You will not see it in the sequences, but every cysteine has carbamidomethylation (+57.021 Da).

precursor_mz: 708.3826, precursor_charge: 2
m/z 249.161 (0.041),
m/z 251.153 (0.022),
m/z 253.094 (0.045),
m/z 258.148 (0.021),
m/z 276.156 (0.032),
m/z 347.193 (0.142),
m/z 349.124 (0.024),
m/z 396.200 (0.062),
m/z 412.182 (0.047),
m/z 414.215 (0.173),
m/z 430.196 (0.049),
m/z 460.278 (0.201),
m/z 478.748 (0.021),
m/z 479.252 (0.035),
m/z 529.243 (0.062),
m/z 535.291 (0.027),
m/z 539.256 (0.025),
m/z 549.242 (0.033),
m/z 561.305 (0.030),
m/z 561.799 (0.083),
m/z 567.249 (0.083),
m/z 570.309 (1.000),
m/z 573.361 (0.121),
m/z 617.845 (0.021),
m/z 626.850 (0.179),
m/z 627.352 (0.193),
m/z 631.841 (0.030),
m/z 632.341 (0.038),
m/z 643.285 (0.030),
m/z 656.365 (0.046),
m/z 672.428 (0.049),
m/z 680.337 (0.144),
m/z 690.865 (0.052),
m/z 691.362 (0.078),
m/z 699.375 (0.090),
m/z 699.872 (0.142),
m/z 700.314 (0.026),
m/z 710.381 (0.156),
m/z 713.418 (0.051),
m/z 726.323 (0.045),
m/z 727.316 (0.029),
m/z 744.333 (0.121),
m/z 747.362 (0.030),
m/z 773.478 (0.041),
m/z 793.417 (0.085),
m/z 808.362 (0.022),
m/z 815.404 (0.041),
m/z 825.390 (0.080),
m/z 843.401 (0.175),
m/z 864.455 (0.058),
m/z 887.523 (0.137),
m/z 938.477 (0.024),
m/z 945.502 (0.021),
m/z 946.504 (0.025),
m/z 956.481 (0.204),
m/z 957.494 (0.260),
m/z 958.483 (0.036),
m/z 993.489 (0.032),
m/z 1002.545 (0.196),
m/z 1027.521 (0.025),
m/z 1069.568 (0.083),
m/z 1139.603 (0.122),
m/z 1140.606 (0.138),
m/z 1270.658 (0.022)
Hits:
- YLHDNTVILAEK | confident
Modifications: none
Molecular formula: C64H102N16O20
Error: +3.5 ppm
Share of listed intensity explained: 74%
Precursor neutral mass: 1414.751 Da
Assigned peaks: 570.31 is y10²⁺; 956.48 is b8; 460.28 is y4; 1002.55 is y9; 627.35 is y11²⁺ M+1; 626.85 is y11²⁺; 843.40 is b7; 414.22 is b3; 699.87 is parent-NH3²⁺; 347.19 is y3; 1140.61 is b10; 887.52 is y8; 1139.60 is y10; 744.33 is b6; 573.36 is y5; 699.38 is parent-H2O²⁺; 561.80 is b10-H2O²⁺; 1069.57 is b9; 825.39 is b7-H2O; 396.20 is b3-H2O; 529.24 is b4; 672.43 is y6; 430.20 is internal-DNTV; 253.09 is internal-HD; 726.32 is b6-H2O; 773.48 is y7; 249.16 is a2; 815.40 is a7; 276.16 is y2; 561.31 is y10-H2O²⁺; 643.29 is b5; 535.29 is b9²⁺; 938.48 is b8-H2O; 251.15 is internal-LH; 617.85 is y11-H2O²⁺; 478.75 is b8²⁺; 258.15 is y2-H2O

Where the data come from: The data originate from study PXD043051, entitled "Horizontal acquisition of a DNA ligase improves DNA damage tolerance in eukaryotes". Species of origin: Adineta vaga. Sample conditions: material: whole animal soluble protein extract. Digest: trypsin. Tandem mass spectra were obtained on timsTOF Pro.